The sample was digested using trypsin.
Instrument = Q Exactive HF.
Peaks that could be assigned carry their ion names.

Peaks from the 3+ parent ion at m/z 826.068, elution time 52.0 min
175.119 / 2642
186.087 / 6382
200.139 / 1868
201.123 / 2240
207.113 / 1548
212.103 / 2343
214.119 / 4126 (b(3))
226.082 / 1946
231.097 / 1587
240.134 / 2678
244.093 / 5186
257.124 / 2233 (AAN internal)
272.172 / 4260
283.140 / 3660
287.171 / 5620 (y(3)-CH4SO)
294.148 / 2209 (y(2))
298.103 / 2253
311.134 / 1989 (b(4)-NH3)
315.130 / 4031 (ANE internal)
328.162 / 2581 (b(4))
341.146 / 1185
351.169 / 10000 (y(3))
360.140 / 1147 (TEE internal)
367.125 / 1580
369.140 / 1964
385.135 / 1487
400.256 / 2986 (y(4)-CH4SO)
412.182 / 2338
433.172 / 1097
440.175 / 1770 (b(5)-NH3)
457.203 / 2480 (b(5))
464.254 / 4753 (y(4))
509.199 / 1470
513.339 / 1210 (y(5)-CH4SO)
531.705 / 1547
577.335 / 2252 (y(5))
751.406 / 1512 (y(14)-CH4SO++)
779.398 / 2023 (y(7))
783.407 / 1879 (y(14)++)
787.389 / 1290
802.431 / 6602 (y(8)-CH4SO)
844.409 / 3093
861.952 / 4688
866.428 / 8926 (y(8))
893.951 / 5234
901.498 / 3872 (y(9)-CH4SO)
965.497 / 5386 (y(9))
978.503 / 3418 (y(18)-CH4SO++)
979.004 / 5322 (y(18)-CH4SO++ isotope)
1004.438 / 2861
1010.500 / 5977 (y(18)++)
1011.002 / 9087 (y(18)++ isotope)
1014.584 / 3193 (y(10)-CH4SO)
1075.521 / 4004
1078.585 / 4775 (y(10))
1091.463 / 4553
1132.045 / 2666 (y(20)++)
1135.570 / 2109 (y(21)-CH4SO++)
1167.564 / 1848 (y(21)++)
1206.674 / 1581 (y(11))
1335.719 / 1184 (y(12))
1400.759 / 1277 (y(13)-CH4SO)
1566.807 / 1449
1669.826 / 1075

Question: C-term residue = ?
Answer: Lysine [K].

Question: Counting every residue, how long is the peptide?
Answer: A total of 23 residues.

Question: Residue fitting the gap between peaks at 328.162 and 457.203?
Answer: Observed difference: 129.041. Matching residue: glutamate (E). Residue mass: 129.043.

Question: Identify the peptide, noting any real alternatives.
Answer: AAANESFGYTEEKLVSSDIIGM[Oxidation]K
Conf.: 99%
Also possible: n/a

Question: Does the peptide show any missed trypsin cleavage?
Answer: 1, namely after K13.

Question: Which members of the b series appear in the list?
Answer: b3, b4 and b5.

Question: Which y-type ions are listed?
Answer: y2, y3, y4, y5, y7, y8, y9, y10, y11, y12, y14, y18, y20 and y21.